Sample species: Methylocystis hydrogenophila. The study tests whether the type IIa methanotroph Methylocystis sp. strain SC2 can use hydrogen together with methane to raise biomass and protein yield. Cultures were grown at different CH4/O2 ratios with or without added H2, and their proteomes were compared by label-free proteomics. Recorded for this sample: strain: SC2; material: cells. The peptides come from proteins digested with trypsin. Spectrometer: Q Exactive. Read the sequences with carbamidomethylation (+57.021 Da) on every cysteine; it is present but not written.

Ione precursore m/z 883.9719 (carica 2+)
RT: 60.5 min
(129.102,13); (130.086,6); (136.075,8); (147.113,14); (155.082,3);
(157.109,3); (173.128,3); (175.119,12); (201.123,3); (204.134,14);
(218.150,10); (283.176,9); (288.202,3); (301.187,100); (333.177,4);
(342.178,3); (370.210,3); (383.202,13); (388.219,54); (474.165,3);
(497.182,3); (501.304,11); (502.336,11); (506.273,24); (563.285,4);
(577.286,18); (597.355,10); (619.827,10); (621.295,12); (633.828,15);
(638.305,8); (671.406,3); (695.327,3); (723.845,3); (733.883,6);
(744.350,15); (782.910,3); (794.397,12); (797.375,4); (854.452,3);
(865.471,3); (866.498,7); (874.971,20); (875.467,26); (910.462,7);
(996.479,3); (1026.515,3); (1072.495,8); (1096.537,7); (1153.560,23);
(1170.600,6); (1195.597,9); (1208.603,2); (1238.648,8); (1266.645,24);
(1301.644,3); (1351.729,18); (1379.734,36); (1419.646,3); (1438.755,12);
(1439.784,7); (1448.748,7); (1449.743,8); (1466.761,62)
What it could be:
1) RPMLVGPNCAGIISPGK - 99%
Monoisotopic mass: 1765.9331 Da | Share of listed intensity explained: 69% | Bonds covered: 9 of 16 | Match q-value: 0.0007 | Measured neutral mass: 1765.929 Da
Fragment assignments:
129.102 y1-H2O
130.086 y1-NH3
147.113 y1
155.082 GP internal
173.128 IS-CO internal
201.123 IS internal
204.134 y2
283.176 y3-H2O
301.187 y3
370.210 y4-H2O
388.219 y4
501.304 y5
577.286 b11^2+
597.355 b5
633.828 b12^2+
671.406 y7
733.883 b14^2+
865.471 b8
874.971 prec-H2O^2+
875.467 prec-NH3^2+
1096.537 b10
1153.560 b11
1170.600 y12
1238.648 a12
1266.645 b12
1351.729 a13
1379.734 b13
1448.748 b14-H2O
1449.743 b14-NH3
1466.761 b14